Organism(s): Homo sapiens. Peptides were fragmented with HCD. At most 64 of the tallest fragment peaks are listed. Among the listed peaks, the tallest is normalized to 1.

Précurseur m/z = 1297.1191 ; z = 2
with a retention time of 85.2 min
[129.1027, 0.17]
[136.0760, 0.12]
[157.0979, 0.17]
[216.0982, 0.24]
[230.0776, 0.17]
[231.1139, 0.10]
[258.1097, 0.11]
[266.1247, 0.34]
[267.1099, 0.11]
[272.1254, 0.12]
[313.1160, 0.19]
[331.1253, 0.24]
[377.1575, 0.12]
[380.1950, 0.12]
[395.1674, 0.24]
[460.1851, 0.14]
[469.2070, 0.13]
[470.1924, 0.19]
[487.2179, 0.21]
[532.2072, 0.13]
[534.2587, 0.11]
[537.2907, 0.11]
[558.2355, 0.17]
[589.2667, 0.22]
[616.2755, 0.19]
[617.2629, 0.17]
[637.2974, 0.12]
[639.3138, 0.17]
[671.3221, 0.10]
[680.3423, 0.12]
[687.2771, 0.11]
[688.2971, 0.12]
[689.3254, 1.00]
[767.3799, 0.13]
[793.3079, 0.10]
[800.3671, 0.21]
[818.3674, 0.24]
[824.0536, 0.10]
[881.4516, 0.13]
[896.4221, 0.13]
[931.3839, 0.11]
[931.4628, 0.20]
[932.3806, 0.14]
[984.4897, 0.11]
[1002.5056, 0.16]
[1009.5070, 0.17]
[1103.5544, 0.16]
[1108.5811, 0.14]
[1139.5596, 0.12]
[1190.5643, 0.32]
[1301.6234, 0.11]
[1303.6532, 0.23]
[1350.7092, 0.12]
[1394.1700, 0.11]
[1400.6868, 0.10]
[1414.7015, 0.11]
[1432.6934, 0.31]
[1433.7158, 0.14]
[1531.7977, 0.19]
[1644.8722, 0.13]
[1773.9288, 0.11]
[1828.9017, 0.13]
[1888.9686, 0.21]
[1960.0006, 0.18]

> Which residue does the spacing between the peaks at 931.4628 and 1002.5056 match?
The residue mass of alanine (A) is 71.0371, which matches the gap of 71.0428.

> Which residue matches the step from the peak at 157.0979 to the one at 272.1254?
The step is 115.0275; aspartate (D) has residue mass 115.0269 and matches it.

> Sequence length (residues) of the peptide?
23 residues.

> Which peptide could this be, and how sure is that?
GVDNTFADELVELSTALEHQEYI
ID confidence: 99%
Other possibilities: -

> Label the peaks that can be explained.
ion	m/z
y5	689.33
y6	818.37
y7	931.46
y8	1002.51
y9	1103.55
y10	1190.56
y11	1303.65
y12	1432.69
y14	1644.87
b2	157.10
b3	272.13
b5	487.22
y4-H2O	534.26
y5-H2O	671.32
y6-H2O	800.37
y8-H2O	984.49
y12-H2O	1414.70
b5-H2O	469.21
b5-NH3	470.19
b6-H2O	616.28
b6-NH3	617.26
b7-NH3	688.30
b9-H2O	931.38
b9-NH3	932.38
a2	129.10
int. NT	216.10
int. DN	230.08
int. QE	258.11
int. HQ	266.12
int. EH	267.11
int. DNT-H2O	313.12
int. DNT	331.13
int. EHQ-H2O	377.16
int. LEH	380.20
int. EHQ	395.17
int. HQEY	558.24
imm. Y	136.08

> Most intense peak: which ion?
The peak at m/z 689.3254 is assigned to y5, which represents the last 5 residues (HQEYI), charge 1+.

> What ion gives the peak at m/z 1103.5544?
At m/z 1103.5544: y9, corresponding to the last 9 residues (TALEHQEYI), charge 1+.